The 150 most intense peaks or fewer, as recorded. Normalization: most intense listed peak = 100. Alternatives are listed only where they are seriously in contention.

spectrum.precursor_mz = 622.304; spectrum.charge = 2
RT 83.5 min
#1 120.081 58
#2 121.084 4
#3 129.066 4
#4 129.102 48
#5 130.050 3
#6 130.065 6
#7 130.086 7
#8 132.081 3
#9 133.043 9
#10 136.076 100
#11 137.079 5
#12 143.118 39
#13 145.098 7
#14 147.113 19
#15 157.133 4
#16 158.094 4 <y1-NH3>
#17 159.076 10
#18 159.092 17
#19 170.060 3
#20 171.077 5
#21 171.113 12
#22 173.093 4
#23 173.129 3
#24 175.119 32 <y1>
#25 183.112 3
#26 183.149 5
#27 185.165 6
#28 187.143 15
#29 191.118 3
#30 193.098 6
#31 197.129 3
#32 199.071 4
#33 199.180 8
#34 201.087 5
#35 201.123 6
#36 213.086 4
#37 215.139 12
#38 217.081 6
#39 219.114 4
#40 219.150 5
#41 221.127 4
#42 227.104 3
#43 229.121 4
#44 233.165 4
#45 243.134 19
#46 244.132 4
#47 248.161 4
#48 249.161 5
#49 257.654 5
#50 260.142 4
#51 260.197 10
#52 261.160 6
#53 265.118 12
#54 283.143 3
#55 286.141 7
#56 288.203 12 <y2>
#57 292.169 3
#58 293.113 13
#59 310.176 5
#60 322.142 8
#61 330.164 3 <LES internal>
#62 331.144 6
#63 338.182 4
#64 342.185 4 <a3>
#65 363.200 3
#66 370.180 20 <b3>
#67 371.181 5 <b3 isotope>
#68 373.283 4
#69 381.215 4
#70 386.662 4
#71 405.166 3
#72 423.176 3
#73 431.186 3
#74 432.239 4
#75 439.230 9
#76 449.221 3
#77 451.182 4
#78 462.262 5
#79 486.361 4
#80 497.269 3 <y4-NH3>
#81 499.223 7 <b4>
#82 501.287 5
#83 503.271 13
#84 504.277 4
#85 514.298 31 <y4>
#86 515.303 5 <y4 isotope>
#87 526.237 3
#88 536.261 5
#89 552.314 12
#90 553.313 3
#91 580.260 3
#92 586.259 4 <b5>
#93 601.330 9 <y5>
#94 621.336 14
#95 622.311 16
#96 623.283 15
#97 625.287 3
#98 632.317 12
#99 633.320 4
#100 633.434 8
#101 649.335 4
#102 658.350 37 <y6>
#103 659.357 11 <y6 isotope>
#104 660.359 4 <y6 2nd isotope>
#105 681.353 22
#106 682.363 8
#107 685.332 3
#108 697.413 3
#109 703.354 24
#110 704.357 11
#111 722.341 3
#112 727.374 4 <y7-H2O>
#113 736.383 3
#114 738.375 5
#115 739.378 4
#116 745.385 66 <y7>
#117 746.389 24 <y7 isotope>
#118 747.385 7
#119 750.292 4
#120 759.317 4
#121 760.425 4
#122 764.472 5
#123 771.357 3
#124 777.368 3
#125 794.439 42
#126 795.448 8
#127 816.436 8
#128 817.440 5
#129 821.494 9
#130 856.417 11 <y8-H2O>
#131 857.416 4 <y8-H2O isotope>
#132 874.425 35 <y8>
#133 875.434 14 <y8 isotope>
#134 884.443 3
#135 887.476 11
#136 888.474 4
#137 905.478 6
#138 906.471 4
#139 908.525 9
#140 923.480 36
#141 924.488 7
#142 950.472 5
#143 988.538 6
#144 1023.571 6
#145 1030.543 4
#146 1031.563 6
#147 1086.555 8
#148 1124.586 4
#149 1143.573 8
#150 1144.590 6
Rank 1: C[+39.9949]LLESGSPELR (prob. 0.70)

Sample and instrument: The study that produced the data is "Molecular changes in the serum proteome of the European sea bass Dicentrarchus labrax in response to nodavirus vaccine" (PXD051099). This sample is of Dicentrarchus labrax origin. Sample details: material: blood serum. enzyme=trypsin. The peptides were measured on Orbitrap Exploris 480.